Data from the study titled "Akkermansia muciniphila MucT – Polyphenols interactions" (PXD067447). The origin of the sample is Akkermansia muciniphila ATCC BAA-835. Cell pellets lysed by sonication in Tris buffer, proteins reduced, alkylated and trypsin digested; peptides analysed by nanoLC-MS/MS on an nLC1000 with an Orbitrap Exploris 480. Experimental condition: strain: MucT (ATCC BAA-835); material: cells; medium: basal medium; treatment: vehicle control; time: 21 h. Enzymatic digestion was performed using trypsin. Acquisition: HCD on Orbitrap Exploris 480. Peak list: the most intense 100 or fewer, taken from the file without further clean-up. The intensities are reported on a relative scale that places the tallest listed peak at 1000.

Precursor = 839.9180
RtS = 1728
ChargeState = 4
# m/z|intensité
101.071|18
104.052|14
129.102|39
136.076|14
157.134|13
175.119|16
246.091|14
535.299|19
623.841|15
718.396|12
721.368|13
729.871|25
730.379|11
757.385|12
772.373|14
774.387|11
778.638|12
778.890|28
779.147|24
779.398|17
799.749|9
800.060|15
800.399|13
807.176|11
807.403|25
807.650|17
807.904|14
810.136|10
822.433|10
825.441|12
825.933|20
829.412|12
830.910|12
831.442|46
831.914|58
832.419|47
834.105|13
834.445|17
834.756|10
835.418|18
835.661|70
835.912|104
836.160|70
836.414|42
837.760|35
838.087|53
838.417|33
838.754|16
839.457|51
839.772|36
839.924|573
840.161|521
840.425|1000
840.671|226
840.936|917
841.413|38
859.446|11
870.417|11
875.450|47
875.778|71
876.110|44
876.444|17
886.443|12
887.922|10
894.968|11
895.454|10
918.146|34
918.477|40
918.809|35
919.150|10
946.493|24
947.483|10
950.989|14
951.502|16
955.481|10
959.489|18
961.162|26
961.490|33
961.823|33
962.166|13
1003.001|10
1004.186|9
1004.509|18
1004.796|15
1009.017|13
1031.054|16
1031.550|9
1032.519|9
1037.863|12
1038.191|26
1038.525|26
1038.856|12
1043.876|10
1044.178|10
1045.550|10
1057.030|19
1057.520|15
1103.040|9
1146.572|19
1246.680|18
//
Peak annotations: 101.071 immonium Q, 104.052 immonium M, 136.076 immonium Y, 175.119 y1, 246.091 b2, 799.749 y21+++, 831.442 y8, 835.418 y15++, 835.661 precursor-NH3++++, 835.912 b14-NH3++, 836.414 b14-NH3++ iso1, 837.760 y22+++, 838.087 y22+++ iso1, 838.417 y22+++ iso2, 838.754 y22+++ iso3, 870.417 y16-NH3++, 875.450 y23+++, 875.778 y23+++ iso1, 876.110 y23+++ iso2, 876.444 y23+++ iso3, 918.146 y24+++, 918.477 y24+++ iso1, 918.809 y24+++ iso2, 919.150 y24+++ iso3, 947.483 y17++, 961.162 y25+++, 961.490 y25+++ iso1, 961.823 y25+++ iso2, 1004.186 y26+++, 1032.519 b17++, 1037.863 y27+++, 1038.191 y27+++ iso1, 1038.525 y27+++ iso2, 1038.856 y27+++ iso3
What it could be:
1. MNTEEKLNQYVLHSYGRYPMAAVRGEGSR: probable, 90%
Modified residues: none | Explained intensity: 19% | Backbone bonds with an ion: 12 of 28 | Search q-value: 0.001 | Protein: Acetylornithine and succinylornithine aminotransferase (Amuc_0872, B2UQH0) | Protein positions: 1-29 | Taxon: Akkermansia muciniphila | Order not fixed by the main ion series: M1-N2, Q9-L12, H13-S14, Y15-R17, Y18-A21, A22-S28